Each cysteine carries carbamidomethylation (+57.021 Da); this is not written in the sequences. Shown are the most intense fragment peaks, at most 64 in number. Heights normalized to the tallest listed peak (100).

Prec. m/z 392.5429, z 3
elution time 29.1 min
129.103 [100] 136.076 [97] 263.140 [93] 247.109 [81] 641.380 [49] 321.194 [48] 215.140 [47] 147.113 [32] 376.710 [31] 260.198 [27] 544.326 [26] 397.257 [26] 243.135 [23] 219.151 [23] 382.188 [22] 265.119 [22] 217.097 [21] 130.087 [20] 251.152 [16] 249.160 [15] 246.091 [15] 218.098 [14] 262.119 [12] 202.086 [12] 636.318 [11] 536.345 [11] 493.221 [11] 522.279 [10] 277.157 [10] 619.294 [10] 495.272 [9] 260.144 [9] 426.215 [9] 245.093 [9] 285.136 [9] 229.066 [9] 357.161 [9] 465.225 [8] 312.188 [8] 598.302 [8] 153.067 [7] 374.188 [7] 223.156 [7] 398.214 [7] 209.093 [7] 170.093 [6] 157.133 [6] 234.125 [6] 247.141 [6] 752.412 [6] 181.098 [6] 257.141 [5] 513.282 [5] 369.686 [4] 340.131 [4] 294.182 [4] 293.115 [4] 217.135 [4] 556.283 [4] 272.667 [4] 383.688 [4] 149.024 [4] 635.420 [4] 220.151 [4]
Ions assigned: y1-H2O at 129.10, immonium Y at 136.08, y5 at 641.38, y5++ at 321.19, y1 at 147.11, y6-H2O++ at 376.71, y2 at 260.20, y4 at 544.33, y3 at 397.26, internal PFH at 382.19, a2 at 265.12, y1-NH3 at 130.09, internal PFHL at 495.27, y6-H2O at 752.41, b2 at 293.12, y4++ at 272.67
Assignment: EYLEPFHLK
Conf.: 0.99
Mods: none
Molecular formula: C57H82N12O15
Precursor error: +3.9 ppm
Explained intensity: 46%
Backbone bonds with an ion: 6 of 8
Residues whose order the peaks leave open: E1-Y2, L3-E4

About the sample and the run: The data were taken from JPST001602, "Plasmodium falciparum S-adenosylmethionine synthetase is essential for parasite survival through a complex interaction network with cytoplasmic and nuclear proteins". Sample details: organism: Plasmodium falciparum; strain: NF54; extract: streptavidin pull-down of biotinylated proteins; method: nanoLC-MS/MS Orbitrap Exploris 480 DDA positive mode. Peptides were generated by digestion with trypsin. The data were collected using HCD fragmentation.